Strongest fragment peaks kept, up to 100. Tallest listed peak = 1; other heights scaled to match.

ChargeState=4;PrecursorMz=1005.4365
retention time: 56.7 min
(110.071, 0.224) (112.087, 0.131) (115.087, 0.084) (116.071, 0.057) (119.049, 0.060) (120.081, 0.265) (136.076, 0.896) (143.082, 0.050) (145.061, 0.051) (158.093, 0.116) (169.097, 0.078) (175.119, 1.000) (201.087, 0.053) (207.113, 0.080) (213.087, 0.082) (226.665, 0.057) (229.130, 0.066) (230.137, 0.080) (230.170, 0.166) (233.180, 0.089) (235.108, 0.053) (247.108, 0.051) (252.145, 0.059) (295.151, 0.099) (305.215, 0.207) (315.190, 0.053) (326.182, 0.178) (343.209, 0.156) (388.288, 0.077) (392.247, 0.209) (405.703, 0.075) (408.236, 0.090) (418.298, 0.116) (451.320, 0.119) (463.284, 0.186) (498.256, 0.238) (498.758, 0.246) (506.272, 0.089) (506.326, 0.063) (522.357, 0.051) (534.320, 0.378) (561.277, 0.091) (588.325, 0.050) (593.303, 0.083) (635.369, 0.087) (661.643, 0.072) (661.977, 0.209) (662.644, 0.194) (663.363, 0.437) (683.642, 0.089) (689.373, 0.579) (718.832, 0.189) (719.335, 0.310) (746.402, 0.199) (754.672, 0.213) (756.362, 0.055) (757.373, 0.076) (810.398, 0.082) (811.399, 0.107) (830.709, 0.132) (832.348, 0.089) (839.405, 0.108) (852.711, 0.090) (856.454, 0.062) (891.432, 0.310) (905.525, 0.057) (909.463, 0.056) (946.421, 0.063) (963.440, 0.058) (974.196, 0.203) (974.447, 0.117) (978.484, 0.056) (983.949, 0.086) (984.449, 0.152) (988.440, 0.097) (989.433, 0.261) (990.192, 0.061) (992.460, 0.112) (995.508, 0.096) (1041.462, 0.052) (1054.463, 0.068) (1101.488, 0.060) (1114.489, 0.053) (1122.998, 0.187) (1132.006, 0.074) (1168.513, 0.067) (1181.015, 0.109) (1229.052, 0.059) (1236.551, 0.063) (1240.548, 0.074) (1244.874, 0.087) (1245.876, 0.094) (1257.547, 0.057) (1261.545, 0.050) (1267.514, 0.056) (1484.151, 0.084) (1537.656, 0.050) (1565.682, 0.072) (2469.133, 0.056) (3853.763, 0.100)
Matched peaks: 175.119 y1 +R; 343.209 y3 +PA; 506.272 y4 +Y; 593.303 y5 +S; 756.362 y6 +Y; 392.247 b1 +[TMTpro]-S; 463.284 b2 +A; 534.320 b3 +A; 663.363 b4 +E; 810.398 b5 +M[Oxidation]; 158.093 y1-17; 229.130 y2-17; 326.182 y3-17; 839.405 y7-64; 995.508 y8-64; 746.402 b5-64; 909.463 b6-64; 506.326 a3; 635.369 a4; 112.087 imm(R-17); 120.081 imm(F); 136.076 imm(Y); 305.215 intact tag
Putative IDs:
1. [TMTpro]-SAAEM[Oxidation]YGSSFDLDYDFQRDYYDRM[Oxidation]YSYPAR: probable
Modified residues: a TMTpro tag on the N-terminus, oxidation on M5 and oxidation on M24
Molecular formula: C172[13C]7H249N41[15N]2O59S2
Calculated mass: 4017.7423 Da
Share of listed intensity explained: 38%
Bonds covered: 10 of 29
Protein match: Isoform C1 of Heterogeneous nuclear ribonucleoproteins C1/C2 (HNRNPC, P07910-2)
Protein's organism: Homo sapiens

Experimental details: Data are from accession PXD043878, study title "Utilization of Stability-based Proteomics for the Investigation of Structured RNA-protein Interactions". Material from Homo sapiens was analysed. Experimental condition: strain: LNCaP; material: nuclear lysate. For digestion, trypsin was used. Fragmentation was carried out by HCD, with Orbitrap Exploris 480 as the instrument.